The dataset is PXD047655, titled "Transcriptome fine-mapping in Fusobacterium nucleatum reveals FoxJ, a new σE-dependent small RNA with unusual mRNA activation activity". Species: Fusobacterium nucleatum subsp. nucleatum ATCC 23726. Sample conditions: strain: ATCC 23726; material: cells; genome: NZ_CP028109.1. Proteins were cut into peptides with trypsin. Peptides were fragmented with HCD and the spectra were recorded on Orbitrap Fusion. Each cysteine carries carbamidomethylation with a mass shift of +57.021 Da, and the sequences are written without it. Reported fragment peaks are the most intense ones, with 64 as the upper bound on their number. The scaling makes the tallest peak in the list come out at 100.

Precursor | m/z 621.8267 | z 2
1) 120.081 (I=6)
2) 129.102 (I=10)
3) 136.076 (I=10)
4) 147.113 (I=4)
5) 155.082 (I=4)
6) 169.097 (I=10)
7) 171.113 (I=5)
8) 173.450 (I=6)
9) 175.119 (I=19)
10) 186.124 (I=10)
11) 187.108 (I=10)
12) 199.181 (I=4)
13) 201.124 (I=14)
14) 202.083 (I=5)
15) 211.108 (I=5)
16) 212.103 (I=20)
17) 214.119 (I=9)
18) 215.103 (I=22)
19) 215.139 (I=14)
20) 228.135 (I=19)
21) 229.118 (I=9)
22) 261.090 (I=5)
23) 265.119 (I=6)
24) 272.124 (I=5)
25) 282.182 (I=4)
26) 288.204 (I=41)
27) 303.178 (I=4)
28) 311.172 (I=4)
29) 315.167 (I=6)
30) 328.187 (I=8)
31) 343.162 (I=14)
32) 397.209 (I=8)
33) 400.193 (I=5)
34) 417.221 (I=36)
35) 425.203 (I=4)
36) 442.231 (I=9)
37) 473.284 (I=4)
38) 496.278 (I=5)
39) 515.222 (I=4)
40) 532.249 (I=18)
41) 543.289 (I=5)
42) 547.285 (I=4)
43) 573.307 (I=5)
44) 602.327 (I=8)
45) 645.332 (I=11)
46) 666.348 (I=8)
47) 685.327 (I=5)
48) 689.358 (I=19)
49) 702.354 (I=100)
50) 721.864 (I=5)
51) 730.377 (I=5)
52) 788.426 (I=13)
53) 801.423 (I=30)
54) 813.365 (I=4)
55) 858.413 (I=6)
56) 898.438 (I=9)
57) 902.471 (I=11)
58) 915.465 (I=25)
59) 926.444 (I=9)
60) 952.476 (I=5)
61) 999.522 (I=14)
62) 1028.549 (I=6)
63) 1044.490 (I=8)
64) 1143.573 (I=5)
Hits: {"VDLNVGIDNQR": "about even", "VDLNVGLDNQR": "about even"}
Leucine and isoleucine cannot be told apart here.
Measured neutral mass: 1241.639 Da
Ions assigned, assuming the first:
1) 120.081 (I=6) n/a
2) 129.102 (I=10) n/a
3) 136.076 (I=10) n/a
4) 147.113 (I=4) n/a
5) 155.082 (I=4) n/a
6) 169.097 (I=10) n/a
7) 171.113 (I=5) internal GI
8) 173.450 (I=6) n/a
9) 175.119 (I=19) y1
10) 186.124 (I=10) internal NV-CO
11) 187.108 (I=10) a2
12) 199.181 (I=4) n/a
13) 201.124 (I=14) internal DL-CO
14) 202.083 (I=5) n/a
15) 211.108 (I=5) n/a
16) 212.103 (I=20) n/a
17) 214.119 (I=9) internal NV
18) 215.103 (I=22) b2
19) 215.139 (I=14) n/a
20) 228.135 (I=19) internal LN
21) 229.118 (I=9) internal DL
22) 261.090 (I=5) n/a
23) 265.119 (I=6) n/a
24) 272.124 (I=5) n/a
25) 282.182 (I=4) n/a
26) 288.204 (I=41) n/a
27) 303.178 (I=4) y2
28) 311.172 (I=4) n/a
29) 315.167 (I=6) n/a
30) 328.187 (I=8) b3
31) 343.162 (I=14) internal DLN
32) 397.209 (I=8) n/a
33) 400.193 (I=5) y3-NH3
34) 417.221 (I=36) y3
35) 425.203 (I=4) b4-NH3
36) 442.231 (I=9) b4
37) 473.284 (I=4) n/a
38) 496.278 (I=5) n/a
39) 515.222 (I=4) y4-NH3
40) 532.249 (I=18) y4
41) 543.289 (I=5) n/a
42) 547.285 (I=4) n/a
43) 573.307 (I=5) n/a
44) 602.327 (I=8) n/a
45) 645.332 (I=11) y5
46) 666.348 (I=8) n/a
47) 685.327 (I=5) y6-NH3
48) 689.358 (I=19) n/a
49) 702.354 (I=100) y6
50) 721.864 (I=5) n/a
51) 730.377 (I=5) n/a
52) 788.426 (I=13) n/a
53) 801.423 (I=30) y7
54) 813.365 (I=4) n/a
55) 858.413 (I=6) n/a
56) 898.438 (I=9) y8-NH3
57) 902.471 (I=11) n/a
58) 915.465 (I=25) y8
59) 926.444 (I=9) n/a
60) 952.476 (I=5) n/a
61) 999.522 (I=14) n/a
62) 1028.549 (I=6) y9
63) 1044.490 (I=8) n/a
64) 1143.573 (I=5) y10
Likely interfering peptide: EIPNVSENALR/2 at m/z 621.33, with y2 288.204, y4 473.284, y5 602.327, y6 689.358, y7 788.426, y8 902.471, y9 999.522